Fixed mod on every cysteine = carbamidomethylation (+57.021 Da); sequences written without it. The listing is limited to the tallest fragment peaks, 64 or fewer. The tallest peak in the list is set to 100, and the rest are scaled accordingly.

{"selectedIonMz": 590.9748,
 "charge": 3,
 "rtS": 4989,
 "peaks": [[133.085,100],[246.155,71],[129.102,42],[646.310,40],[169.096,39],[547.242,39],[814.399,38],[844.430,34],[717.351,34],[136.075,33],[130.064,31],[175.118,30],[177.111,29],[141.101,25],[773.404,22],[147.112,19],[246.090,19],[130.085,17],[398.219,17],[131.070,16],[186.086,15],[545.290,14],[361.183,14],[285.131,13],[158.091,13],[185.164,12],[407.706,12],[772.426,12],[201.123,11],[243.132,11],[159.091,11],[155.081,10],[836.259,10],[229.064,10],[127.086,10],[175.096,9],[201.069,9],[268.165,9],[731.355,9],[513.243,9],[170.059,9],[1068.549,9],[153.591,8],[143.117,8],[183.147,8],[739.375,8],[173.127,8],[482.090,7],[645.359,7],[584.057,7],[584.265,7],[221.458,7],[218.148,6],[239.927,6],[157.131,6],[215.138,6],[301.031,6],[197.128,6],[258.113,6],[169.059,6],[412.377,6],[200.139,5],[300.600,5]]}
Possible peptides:
1. LFHFIDALPAVADDAR (confidence 99%)
Elemental formula: C82H123N21O23
Mass error: -4.2 ppm
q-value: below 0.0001
Source protein: Bifunctional protein PutA (putA, A0A0K2GCA8)
Position in protein: 69-84
Organism: Nitrospira moscoviensis
Neutral mass: 1769.903 Da
Order taken from the database: L1-H3, I5-D6, A12-D13
Marked peaks: {"y1-NH3": 158.09, "y1": 175.12, "y2": 246.16, "internal-PAV": 268.17, "y3": 361.18, "b3": 398.22, "y8++": 407.71, "internal-HFID": 513.24, "b4": 545.29, "y5": 547.24, "y6": 646.31, "y7": 717.35, "b6": 773.40, "y8": 814.40, "b7": 844.43}

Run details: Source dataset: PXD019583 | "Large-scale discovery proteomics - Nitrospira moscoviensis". In terms of species, the sample is from Nitrospira moscoviensis. Recorded for this sample: run type: fraction series; strain: M-1; genome: NZ_CP011801.1; material: cells; medium: NOB mineral salts medium with nitrite; setting: membrane bioreactor, steady state; extract: soluble protein fraction, high pH reversed-phase fractionated; fraction: high pH fraction 6. The protease here was trypsin. Instrument used: Q Exactive.